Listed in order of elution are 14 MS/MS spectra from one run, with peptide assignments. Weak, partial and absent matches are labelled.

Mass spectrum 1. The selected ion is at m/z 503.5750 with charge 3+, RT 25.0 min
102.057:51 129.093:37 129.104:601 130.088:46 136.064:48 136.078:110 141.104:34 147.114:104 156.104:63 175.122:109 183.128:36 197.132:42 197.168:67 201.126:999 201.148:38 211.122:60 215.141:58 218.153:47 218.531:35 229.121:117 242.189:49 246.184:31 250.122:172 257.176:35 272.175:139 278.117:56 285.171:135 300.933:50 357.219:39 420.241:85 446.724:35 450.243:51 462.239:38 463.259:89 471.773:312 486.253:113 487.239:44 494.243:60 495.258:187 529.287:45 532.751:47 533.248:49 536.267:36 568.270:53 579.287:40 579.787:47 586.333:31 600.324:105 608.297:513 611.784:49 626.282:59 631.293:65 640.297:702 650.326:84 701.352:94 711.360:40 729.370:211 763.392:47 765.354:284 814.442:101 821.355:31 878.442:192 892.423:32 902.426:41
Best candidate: DIGSASRPM[+15.9949]TEGDR selected as M+1 [more likely than not, 75%]
Measured neutral mass: 1507.703 Da (M+1 peak)
Peak identities: y(1) = 175.122; y(7) = 821.355; y(9)²⁺ = 532.751; y(10)²⁺ = 568.270; y(11)²⁺ = 611.784; y(12)²⁺ = 640.297; b(2) = 229.121; y(10)-CH4SO²⁺ = 536.267; y(11)-CH4SO²⁺ = 579.787; y(12)-CH4SO²⁺ = 608.297; y(12)-H2O²⁺ = 631.293; a(2) = 201.126; immonium E = 102.057; y(9)²⁺ 13C = 533.248

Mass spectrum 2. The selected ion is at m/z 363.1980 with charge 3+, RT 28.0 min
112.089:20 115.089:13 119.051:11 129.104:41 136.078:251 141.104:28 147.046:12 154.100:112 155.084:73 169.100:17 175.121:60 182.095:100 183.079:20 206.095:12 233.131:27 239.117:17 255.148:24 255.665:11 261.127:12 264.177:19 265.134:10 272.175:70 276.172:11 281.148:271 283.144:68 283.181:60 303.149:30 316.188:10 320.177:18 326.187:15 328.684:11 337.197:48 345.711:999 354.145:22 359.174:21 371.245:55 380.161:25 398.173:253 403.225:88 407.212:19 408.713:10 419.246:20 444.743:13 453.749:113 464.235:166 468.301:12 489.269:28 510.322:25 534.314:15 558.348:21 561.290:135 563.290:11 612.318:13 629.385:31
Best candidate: not identified
Measured neutral mass: 1086.572 Da

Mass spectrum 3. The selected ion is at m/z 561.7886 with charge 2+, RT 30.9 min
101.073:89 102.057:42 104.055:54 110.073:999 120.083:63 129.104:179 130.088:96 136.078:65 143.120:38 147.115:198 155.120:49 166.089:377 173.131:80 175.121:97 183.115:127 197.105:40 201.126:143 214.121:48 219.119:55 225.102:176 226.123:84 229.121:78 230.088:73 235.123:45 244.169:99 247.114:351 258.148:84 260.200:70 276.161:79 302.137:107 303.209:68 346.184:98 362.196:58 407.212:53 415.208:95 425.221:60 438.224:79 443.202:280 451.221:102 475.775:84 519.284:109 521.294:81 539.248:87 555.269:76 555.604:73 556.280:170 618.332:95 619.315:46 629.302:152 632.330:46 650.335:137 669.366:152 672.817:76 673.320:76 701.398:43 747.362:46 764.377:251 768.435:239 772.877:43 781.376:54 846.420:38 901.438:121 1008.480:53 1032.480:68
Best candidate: LDQM[+15.9949]VTDGVK selected as M+1 [about even, 60%]
Measured neutral mass: 1121.563 Da (M+1 peak)
Peak identities: y(1) = 147.115; y(5) = 519.284; y(9) = 1008.480; b(2) = 229.121; y(1)-NH3 = 130.088; y(7)-H2O = 747.362; y(8)-H2O²⁺ = 438.224; a(2) = 201.126; immonium M = 104.055

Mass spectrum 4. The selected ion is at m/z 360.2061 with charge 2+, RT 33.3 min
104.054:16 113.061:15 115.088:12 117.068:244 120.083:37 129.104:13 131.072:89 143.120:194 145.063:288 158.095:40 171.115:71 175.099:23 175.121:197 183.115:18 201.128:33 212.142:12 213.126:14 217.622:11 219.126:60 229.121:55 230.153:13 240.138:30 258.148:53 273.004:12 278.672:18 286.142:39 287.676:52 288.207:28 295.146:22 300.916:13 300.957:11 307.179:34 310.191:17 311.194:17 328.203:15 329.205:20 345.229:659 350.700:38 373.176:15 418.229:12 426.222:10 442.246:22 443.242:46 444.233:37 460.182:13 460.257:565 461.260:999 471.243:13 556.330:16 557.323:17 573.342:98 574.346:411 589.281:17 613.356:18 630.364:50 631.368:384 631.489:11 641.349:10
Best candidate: SGLDGIR selected as M+2 [almost certain, 99%]
Theoretical neutral mass: 716.3817 Da
Measured neutral mass: 718.398 Da (M+2 peak)
Peak identities: y(1) = 175.121; y(2) = 288.207; y(3) = 345.229; y(4) = 460.257; y(5) = 573.342; y(6) = 630.364; b(2) = 145.063; b(3) = 258.148; b(4) = 373.176; y(1)-NH3 = 158.095; y(3)-NH3 = 328.203; y(4)-H2O = 442.246; b(3)-H2O = 240.138; a(2) = 117.068; a(3) = 230.153; internal-GL-CO = 143.120; internal-GL = 171.115; internal-LD-CO = 201.128; internal-LD = 229.121; internal-GLD = 286.142; y(5) 13C = 574.346; y(6) 13C = 631.368

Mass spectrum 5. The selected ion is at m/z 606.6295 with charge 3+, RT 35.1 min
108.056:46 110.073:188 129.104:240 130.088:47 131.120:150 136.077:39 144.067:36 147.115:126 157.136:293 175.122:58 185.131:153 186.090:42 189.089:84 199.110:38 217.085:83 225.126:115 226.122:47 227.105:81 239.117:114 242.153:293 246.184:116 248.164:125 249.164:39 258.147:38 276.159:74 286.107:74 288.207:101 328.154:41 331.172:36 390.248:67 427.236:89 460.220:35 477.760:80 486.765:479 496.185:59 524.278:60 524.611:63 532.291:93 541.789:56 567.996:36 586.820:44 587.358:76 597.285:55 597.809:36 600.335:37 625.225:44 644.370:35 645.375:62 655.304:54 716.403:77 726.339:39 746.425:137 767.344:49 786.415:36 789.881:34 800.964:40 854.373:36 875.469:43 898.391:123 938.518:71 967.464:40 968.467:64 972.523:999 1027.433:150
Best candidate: THLSSELHEAYDADTK selected as M+1 [about even, 40%]
Measured neutral mass: 1816.867 Da (M+1 peak)
Peak identities: y(1) = 147.115; y(2) = 248.164; y(14)²⁺ = 789.881; b(2) = 239.117; b(6) = 655.304; y(1)-H2O = 129.104; y(1)-NH3 = 130.088; immonium H = 110.073; immonium Y = 136.077

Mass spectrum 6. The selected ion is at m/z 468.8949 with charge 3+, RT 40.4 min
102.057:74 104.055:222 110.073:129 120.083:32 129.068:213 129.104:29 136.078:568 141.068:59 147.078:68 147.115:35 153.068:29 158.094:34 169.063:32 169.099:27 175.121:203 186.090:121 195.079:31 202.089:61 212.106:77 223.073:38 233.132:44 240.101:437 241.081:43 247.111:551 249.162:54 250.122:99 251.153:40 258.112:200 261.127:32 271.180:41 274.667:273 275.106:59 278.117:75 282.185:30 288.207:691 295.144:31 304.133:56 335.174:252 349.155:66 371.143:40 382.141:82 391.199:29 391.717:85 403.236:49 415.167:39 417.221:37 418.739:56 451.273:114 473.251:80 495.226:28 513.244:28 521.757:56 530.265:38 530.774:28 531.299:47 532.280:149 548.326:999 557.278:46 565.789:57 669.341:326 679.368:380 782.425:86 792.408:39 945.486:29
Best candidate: [-18.0106]-EYANYLHEDLR [more likely than not, 70%]
Measured neutral mass: 1403.663 Da
Peak identities: y(1) = 175.121; y(2) = 288.207; y(3) = 403.236; y(4) = 532.280; y(5) = 669.341; y(5)²⁺ = 335.174; y(6) = 782.425; y(6)²⁺ = 391.717; y(7) = 945.486; y(7)²⁺ = 473.251; y(9)²⁺ = 565.789; b(2) = 275.106; y(1)-NH3 = 158.094; y(2)-NH3 = 271.180; y(8)-NH3²⁺ = 521.757; y(9)-NH3²⁺ = 557.278; a(2) = 247.111; internal-AN = 186.090; internal-NY-CO = 250.122; internal-LH = 251.153; internal-NY = 278.117; internal-YAN = 349.155; internal-HED = 382.141; internal-LHED = 495.226; immonium E = 102.057; immonium H = 110.073; immonium Y = 136.078

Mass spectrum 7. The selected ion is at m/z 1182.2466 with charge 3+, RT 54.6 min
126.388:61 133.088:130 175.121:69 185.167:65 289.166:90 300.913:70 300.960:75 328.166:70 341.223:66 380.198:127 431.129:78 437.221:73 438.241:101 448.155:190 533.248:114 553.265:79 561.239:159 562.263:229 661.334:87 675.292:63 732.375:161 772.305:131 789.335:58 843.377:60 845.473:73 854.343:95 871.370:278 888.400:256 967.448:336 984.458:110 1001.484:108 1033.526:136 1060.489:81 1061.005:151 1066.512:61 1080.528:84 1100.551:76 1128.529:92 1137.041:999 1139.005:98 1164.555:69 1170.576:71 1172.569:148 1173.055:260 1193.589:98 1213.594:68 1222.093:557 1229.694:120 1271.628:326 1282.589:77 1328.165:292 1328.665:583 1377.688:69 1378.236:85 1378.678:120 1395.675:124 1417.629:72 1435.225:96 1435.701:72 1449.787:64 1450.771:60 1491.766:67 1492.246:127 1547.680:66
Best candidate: ANM[+15.9949]DINNVIVGIPSNSVEIESC[+57.0215]HGMIAVSGENR selected as M+2 [highly likely, 90%]
Theoretical neutral mass: 3541.6600 Da
Organism: Carnobacterium divergens
Measured neutral mass: 3543.718 Da (M+2 peak)
Peak identities: y(1) = 175.121; y(2) = 289.166; y(5) = 562.263; y(6) = 661.334; y(7) = 732.375; y(8) = 845.473; y(10) = 1033.526; y(11) = 1170.576; y(13) = 1417.629; y(21)²⁺ = 1137.041; y(22)²⁺ = 1193.589; y(23)²⁺ = 1222.093; y(24)²⁺ = 1271.628; y(25)²⁺ = 1328.165; y(26)²⁺ = 1377.688; y(28)²⁺ = 1491.766; b(4) = 448.155; b(5) = 561.239; b(6) = 675.292; b(7) = 789.335; b(8) = 888.400; b(9) = 1001.484; b(10) = 1100.551; y(21)-NH3²⁺ = 1128.529; y(23)-NH3²⁺ = 1213.594; b(4)-NH3 = 431.129; b(7)-NH3 = 772.305; b(8)-NH3 = 871.370; b(9)-NH3 = 984.458; a(5) = 533.248; internal-NNV = 328.166; y(25)²⁺ 13C = 1328.665

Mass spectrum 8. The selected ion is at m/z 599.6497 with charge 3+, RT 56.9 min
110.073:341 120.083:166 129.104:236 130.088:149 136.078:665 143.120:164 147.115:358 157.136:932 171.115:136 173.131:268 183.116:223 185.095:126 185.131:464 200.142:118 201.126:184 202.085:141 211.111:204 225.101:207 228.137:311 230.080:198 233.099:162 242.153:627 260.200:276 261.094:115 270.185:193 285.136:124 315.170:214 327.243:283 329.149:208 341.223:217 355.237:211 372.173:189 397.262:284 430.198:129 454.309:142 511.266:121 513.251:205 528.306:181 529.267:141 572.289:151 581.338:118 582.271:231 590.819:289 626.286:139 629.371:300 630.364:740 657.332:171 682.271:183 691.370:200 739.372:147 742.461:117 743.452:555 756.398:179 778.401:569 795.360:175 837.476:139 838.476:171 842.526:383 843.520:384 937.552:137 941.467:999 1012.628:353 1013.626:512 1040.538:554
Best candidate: INSIDNVVYSYMHIK selected as M+1 [almost certain, 99%]
Theoretical neutral mass: 1794.8975 Da
Measured neutral mass: 1795.927 Da (M+1 peak)
Peak identities: y(1) = 147.115; y(2) = 260.200; y(3) = 397.262; y(4) = 528.306; y(5) = 691.370; y(6) = 778.401; y(7) = 941.467; y(8) = 1040.538; b(2) = 228.137; b(3) = 315.170; b(6) = 657.332; b(7) = 756.398; y(1)-H2O = 129.104; y(1)-NH3 = 130.088; b(2)-NH3 = 211.111; b(7)-NH3 = 739.372; a(2) = 200.142; internal-DNV = 329.149; internal-NSID = 430.198; immonium H = 110.073; immonium Y = 136.078

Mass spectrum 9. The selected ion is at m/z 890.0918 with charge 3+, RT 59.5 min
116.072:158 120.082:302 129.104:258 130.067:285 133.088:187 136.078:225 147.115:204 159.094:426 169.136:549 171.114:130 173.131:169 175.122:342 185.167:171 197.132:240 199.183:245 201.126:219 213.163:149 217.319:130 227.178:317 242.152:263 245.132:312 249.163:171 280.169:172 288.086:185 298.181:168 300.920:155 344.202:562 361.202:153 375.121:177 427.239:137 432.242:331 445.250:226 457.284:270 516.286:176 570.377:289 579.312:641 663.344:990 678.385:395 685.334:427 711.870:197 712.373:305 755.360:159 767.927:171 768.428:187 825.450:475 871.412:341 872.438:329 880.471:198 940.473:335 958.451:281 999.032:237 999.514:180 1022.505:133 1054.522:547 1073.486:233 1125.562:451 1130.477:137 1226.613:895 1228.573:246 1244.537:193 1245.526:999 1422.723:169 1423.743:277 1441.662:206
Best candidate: IRDDANWSN[+0.9840]GDPVTANDFVFAWR selected as M+1 [highly likely, 90%]
Theoretical neutral mass: 2666.2150 Da
Measured neutral mass: 2667.254 Da (M+1 peak)
Peak identities: y(1) = 175.122; y(2) = 361.202; y(3) = 432.242; y(4) = 579.312; y(5) = 678.385; y(6) = 825.450; y(7) = 940.473; y(8) = 1054.522; y(9) = 1125.562; y(10) = 1226.613; y(11)²⁺ = 663.344; y(12) = 1422.723; y(12)²⁺ = 711.870; b(6) = 685.334; b(7) = 871.412; b(8) = 958.451; b(9) = 1073.486; b(11) = 1245.526; b(13) = 1441.662; internal-PV-CO = 169.136; internal-VT-CO = 173.131; internal-PV = 197.132; internal-VT = 201.126; internal-PVT-H2O = 280.169; internal-N[+0.9840]GD = 288.086; internal-PVT = 298.181; internal-SN[+0.9840]GD = 375.121; immonium F = 120.082; immonium W = 159.094; y(12)²⁺ 13C = 712.373

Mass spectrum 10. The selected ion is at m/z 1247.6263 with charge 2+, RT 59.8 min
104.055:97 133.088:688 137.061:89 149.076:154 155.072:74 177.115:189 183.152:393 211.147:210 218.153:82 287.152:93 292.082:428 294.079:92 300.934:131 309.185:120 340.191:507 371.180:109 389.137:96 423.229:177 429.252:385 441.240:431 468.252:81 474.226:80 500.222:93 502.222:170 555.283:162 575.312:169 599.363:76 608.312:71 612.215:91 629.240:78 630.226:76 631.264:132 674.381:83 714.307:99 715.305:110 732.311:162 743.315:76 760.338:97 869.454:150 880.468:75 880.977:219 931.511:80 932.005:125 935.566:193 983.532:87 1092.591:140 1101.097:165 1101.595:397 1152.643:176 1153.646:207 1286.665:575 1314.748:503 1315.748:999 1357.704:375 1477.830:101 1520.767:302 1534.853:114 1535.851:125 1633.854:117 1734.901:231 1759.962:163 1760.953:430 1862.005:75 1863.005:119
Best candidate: NGMN[+0.9840]GTAITLYAPSDEALVADIEK [more likely than not, 75%] or N[+0.9840]GMNGTAITLYAPSDEALVADIEK [less likely, 10%]
The fragments leave the site open.
Organism: Carnobacterium divergens
Measured neutral mass: 2493.238 Da
Peak identities (first sequence): y(5) = 575.312; y(6) = 674.381; y(12) = 1286.665; y(13) = 1357.704; y(14) = 1520.767; y(15) = 1633.854; y(16) = 1734.901; b(8) = 760.338; b(7)-H2O = 629.240; b(7)-NH3 = 630.226; b(8)-NH3 = 743.315; immonium M = 104.055

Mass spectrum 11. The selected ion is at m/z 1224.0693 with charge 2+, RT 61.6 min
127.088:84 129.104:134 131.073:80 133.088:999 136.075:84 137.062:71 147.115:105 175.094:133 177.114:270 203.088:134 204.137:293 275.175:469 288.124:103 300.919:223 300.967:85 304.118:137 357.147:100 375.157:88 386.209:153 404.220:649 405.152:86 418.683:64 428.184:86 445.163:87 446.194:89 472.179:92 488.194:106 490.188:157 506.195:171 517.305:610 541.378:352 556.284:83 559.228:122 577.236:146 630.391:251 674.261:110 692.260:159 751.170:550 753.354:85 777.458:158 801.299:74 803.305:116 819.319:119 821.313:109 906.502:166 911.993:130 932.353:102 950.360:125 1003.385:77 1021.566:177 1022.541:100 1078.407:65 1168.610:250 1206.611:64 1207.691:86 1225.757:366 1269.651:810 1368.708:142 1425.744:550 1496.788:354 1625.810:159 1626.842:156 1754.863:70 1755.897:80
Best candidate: AMSDTADEEAGVTFDEFIIEAGK selected as M+1 [almost certain, 99%]
Theoretical neutral mass: 2445.0894 Da
Organism: Carnobacterium divergens
Measured neutral mass: 2446.124 Da (M+1 peak)
Peak identities: y(1) = 147.115; y(2) = 204.137; y(3) = 275.175; y(4) = 404.220; y(5) = 517.305; y(6) = 630.391; y(7) = 777.458; y(8) = 906.502; y(10) = 1168.610; y(11) = 1269.651; y(12) = 1368.708; y(13) = 1425.744; y(14) = 1496.788; y(15) = 1625.810; y(16) = 1754.863; b(2) = 203.088; b(4) = 405.152; b(5) = 506.195; b(6) = 577.236; b(7) = 692.260; b(8) = 821.313; b(9) = 950.360; b(11) = 1078.407; y(1)-H2O = 129.104; y(4)-H2O = 386.209; b(5)-H2O = 488.194; b(6)-H2O = 559.228; b(7)-H2O = 674.261; b(8)-H2O = 803.305; b(9)-H2O = 932.353; b(10)-H2O = 1003.385; a(2) = 175.094; internal-DTA = 288.124; internal-SDT = 304.118; internal-SDTA = 375.157; internal-ADEE = 445.163

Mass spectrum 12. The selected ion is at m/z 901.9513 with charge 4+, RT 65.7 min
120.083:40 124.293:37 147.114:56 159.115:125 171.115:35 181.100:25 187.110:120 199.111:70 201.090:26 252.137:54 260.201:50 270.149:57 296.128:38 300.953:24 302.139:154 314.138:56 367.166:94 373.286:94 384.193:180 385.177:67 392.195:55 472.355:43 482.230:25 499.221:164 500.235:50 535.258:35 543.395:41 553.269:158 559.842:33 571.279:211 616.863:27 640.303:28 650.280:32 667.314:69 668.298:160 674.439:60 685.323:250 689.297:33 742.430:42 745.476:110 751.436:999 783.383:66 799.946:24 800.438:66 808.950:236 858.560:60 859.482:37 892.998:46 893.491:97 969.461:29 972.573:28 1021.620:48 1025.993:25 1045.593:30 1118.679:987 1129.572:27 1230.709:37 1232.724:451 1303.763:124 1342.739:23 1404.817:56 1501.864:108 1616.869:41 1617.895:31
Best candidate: none found
Measured neutral mass: 3603.776 Da

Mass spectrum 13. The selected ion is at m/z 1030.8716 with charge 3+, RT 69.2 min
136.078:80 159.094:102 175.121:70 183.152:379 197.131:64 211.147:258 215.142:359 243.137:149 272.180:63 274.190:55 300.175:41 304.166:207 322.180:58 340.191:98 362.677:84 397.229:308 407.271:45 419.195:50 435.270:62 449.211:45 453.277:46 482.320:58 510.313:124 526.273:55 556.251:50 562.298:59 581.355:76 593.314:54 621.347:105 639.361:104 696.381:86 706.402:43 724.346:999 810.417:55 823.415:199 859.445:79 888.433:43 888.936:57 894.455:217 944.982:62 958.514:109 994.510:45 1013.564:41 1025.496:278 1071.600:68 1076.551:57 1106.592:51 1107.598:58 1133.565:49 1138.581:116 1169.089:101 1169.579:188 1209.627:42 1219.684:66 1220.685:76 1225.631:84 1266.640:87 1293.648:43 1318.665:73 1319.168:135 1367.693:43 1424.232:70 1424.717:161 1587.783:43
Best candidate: EIPIWIADYVLSTYGTGAIMAVPAHDER selected as M+2 [almost certain, 99%]
Theoretical neutral mass: 3087.5376 Da
Organism: Carnobacterium divergens
Measured neutral mass: 3089.593 Da (M+2 peak)
Peak identities: y(1) = 175.121; y(2) = 304.166; y(3) = 419.195; y(4) = 556.251; y(6) = 724.346; y(6)²⁺ = 362.677; y(7) = 823.415; y(8) = 894.455; y(9) = 1025.496; y(10) = 1138.581; y(11) = 1209.627; y(12) = 1266.640; y(13) = 1367.693; y(14) = 1424.717; y(15) = 1587.783; y(17)²⁺ = 888.433; y(18)²⁺ = 944.982; y(19)²⁺ = 994.510; y(21)²⁺ = 1133.565; y(22)²⁺ = 1169.089; y(23)²⁺ = 1225.631; y(24)²⁺ = 1318.665; b(2) = 243.137; b(3) = 340.191; b(4) = 453.277; b(5) = 639.361; b(3)-H2O = 322.180; b(4)-H2O = 435.270; b(5)-H2O = 621.347; a(2) = 215.142; internal-IP-CO = 183.152; internal-VP = 197.131; internal-IP = 211.147; internal-IW-CO = 272.180; internal-IW = 300.175; internal-PIW = 397.229; internal-ADYV = 449.211; internal-IPIW = 510.313; internal-PIWIA = 581.355; internal-PIWIAD = 696.381; immonium Y = 136.078; immonium W = 159.094; y(17)²⁺ 13C = 888.936; y(24)²⁺ 13C = 1319.168

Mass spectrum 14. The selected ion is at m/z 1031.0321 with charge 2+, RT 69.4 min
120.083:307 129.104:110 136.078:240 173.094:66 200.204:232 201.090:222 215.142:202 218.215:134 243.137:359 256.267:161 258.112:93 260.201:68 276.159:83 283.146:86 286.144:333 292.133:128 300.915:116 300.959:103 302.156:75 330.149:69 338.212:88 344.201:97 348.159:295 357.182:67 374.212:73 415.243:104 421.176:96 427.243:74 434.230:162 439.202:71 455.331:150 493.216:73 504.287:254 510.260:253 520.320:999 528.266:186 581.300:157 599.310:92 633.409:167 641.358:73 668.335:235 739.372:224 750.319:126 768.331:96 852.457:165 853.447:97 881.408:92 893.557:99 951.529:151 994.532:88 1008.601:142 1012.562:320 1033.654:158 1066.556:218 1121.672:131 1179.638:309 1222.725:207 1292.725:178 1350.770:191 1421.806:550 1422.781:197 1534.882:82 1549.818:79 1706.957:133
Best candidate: EAFYQEILDVLASFGTKE selected as M+1 [almost certain, 99%]
Theoretical neutral mass: 2059.0150 Da
Organism: Carnobacterium divergens
Measured neutral mass: 2060.050 Da (M+1 peak)
Peak identities: y(2) = 276.159; y(4) = 434.230; y(5) = 581.300; y(6) = 668.335; y(7) = 739.372; y(8) = 852.457; y(9) = 951.529; y(10) = 1066.556; y(11) = 1179.638; y(12) = 1292.725; y(14) = 1549.818; b(2) = 201.090; b(3) = 348.159; b(6) = 768.331; b(7) = 881.408; b(3)-H2O = 330.149; b(4)-H2O = 493.216; b(6)-H2O = 750.319; a(2) = 173.094; internal-SFG = 292.133; internal-YQE = 421.176; internal-FYQ = 439.202; immonium F = 120.083; immonium Y = 136.078

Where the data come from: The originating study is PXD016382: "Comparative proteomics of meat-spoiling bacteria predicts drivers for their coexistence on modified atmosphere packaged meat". Conditions of this sample: material: bacterial cells; medium: meat simulation medium; time: exponential growth phase. Proteolysis: trypsin. Fragmentation: HCD; instrument: Q Exactive HF-X.